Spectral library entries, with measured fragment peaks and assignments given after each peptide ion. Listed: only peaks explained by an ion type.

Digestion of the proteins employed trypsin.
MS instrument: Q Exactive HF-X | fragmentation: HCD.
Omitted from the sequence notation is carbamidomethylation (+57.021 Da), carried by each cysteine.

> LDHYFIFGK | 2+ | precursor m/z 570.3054
456.2481 [100] "y7++"
129.1041 [90] "y1-H2O"
204.1371 [86] "y2"
110.0731 [81] "imm H"
351.2072 [81] "y3"
366.1819 [59] "b3"
774.4286 [58] "y6"
147.1149 [54] "y1"
120.0826 [48] "imm F"
676.3181 [44] "b5"
130.0882 [38] "y1-NH3"
513.7627 [38] "y8++"
611.3632 [37] "y5"
561.2944 [28] "parent-H2O++"
789.4032 [27] "b6"
253.0964 [25] "int(DH)"
136.0775 [24] "imm Y"
186.1254 [24] "y2-H2O"
529.2478 [24] "b4"
301.1330 [22] "int(HY)"
348.1716 [18] "b3-H2O"
464.2946 [17] "y4"
201.1258 [17] "a2"
311.1432 [16] "int(YF)"
911.4902 [13] "y7"
501.2513 [12] "a4"
416.1604 [12] "int(DHY)"
563.2297 [12] "int(DHYF)"
273.1381 [12] "int(HY-CO)"
448.2039 [12] "int(HYF)"
936.4821 [11] "b7"
648.3237 [11] "a5"
658.3083 [11] "b5-H2O"
424.2288 [11] "int(YFI)"
261.1634 [9] "int(FI)"
187.1110 [9] "y2-NH3"
511.2339 [9] "b4-H2O"
233.1680 [8] "int(FI-CO)"
229.1199 [7] "b2"
504.7563 [7] "y8-H2O++"
225.1023 [7] "int(DH-CO)"
Match confidence: firm, 99%

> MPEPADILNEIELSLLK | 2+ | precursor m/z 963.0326
358.1474 [100] "b3"
784.4610 [48] "y14++"
1567.9167 [42] "y14"
1171.7078 [34] "y10"
227.1056 [33] "int(PE)"
1058.6228 [31] "y9"
229.1033 [28] "b2"
284.1278 [25] "int(PAD)"
201.1082 [21] "a2"
104.0546 [21] "imm M"
460.3188 [19] "y4"
260.2003 [19] "y2"
397.2131 [17] "int(PADI)"
147.1147 [17] "y1"
102.0566 [15] "imm E"
641.2659 [14] "b6"
897.5110 [14] "y16++"
1284.7946 [13] "y11"
573.4042 [13] "y5"
702.4507 [13] "y6"
815.5346 [13] "y7"
1399.8220 [13] "y12"
373.2858 [10] "y3"
944.5767 [9] "y8"
199.1105 [9] "int(PE-CO)"
754.3549 [9] "b7"
1470.8604 [8] "y13"
1696.9585 [8] "y15"
129.1040 [8] "y1-H2O"
1110.5292 [7] "b10"
340.1363 [7] "b3-H2O"
526.2423 [7] "b5"
510.3002 [7] "int(PADIL)"
510.2262 [7] "int(PEPAD)"
169.0996 [7] "int(PA)"
867.4411 [7] "b8"
130.0881 [6] "y1-NH3"
141.1040 [6] "int(PA-CO)"
954.5258 [5] "parent-NH3++"
1223.6134 [5] "b11"
1352.6565 [5] "b12"
498.2481 [4] "a5"
726.3631 [3] "a7"
Match confidence: firm, 99%

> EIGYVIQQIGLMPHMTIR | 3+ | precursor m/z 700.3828
215.1417 [100] "a2"
754.4121 [82] "y6"
136.0774 [80] "imm Y"
1055.5632 [71] "y9"
300.1590 [35] "b3"
704.3779 [33] "y12-NH3++"
885.4492 [30] "y7"
110.0729 [27] "imm H"
445.2132 [27] "b4-H2O"
225.1260 [26] "b2-H2O"
1168.6476 [26] "y10"
242.1526 [25] "int(IQ)"
320.1645 [24] "int(GYV)"
370.2134 [22] "int(IQQ)"
243.1361 [22] "b2"
193.0994 [21] "int(GY-CO)"
703.8834 [20] "y12-H2O++"
171.1149 [20] "int(IG)"
143.1196 [19] "int(IG-CO)"
377.7088 [16] "y6++"
257.1273 [16] "int(QQ)"
1296.7057 [16] "y11"
221.0947 [15] "int(GY)"
544.2845 [15] "b5-H2O"
769.4326 [15] "y13++"
175.1211 [13] "y1"
185.1670 [13] "int(VI-CO)"
640.3463 [13] "y11-NH3++"
528.2836 [12] "y9++"
101.0726 [12] "imm Q"
272.1648 [11] "a3"
639.8514 [11] "y11-H2O++"
329.1841 [10] "y5++"
389.2557 [10] "y3"
282.1485 [10] "b3-H2O"
712.8870 [9] "y12++"
998.5368 [9] "y8"
520.2991 [9] "y4"
102.0566 [8] "a1"
657.3671 [8] "b6-H2O"
213.1621 [8] "int(VI)"
584.8279 [8] "y10++"
Match confidence: firm, 99%

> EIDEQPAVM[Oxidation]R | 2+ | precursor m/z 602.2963
589.3207 [100] "y5"
215.1421 [53] "a2"
525.3216 [51] "y5-CH4SO"
245.0801 [39] "int(DE)"
961.4537 [26] "y8"
340.1550 [22] "b3-H2O"
897.4540 [18] "y8-CH4SO"
225.1264 [16] "b2-H2O"
717.3804 [14] "y6"
373.1398 [11] "int(DEQ)"
322.1589 [10] "y2"
102.0567 [8] "a1"
355.1290 [8] "int(DEQ-H2O)"
175.1216 [8] "y1"
469.1991 [8] "b4-H2O"
653.3824 [8] "y6-CH4SO"
243.1370 [8] "b2"
846.4252 [8] "y7"
217.0851 [6] "int(DE-CO)"
492.2675 [6] "y4"
358.1650 [6] "b3"
295.1642 [6] "y5++"
258.1122 [5] "int(EQ)"
782.4241 [5] "y7-CH4SO"
101.0727 [5] "imm Q"
240.1010 [5] "int(EQ-H2O)"
421.2292 [5] "y3"
700.3553 [5] "y6-NH3"
487.2088 [3] "b4"
258.1595 [2] "y2-CH4SO"
597.2590 [2] "b5-H2O"
459.2171 [2] "a4"
615.2687 [2] "b5"
572.2980 [2] "y5-NH3"
944.4327 [2] "y8-NH3"
415.2039 [2] "y7-NH3++"
428.2685 [2] "y4-CH4SO"
229.1217 [1] "int(ID)"
357.2293 [1] "y3-CH4SO"
Match confidence: firm, 99%

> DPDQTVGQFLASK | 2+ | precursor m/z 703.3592
750.4246 [100] "y7"
950.5436 [64] "y9"
213.0898 [63] "b2"
849.4940 [57] "y8"
185.0946 [56] "a2"
328.1181 [53] "b3"
305.1862 [50] "y3"
234.1480 [43] "y2"
345.1448 [37] "int(DQT)"
120.0826 [37] "imm F"
456.1785 [33] "b4"
147.1148 [33] "y1"
557.2264 [26] "b5"
1193.6227 [25] "y11"
539.2144 [25] "b5-H2O"
418.2750 [24] "y4"
129.1041 [24] "y1-H2O"
341.1497 [23] "int(PDQ)"
565.3425 [22] "y5"
310.1071 [20] "b3-H2O"
1061.5771 [18] "y10-NH3"
1078.6027 [16] "y10"
244.0960 [15] "int(DQ)"
638.2837 [15] "b6-H2O"
130.0882 [13] "y1-NH3"
101.0726 [10] "imm Q"
201.1260 [10] "int(TV)"
656.2982 [10] "b6"
645.8445 [9] "y12++"
637.3376 [9] "y12-NH3++"
327.1344 [9] "int(DQT-H2O)"
Match confidence: firm, 99%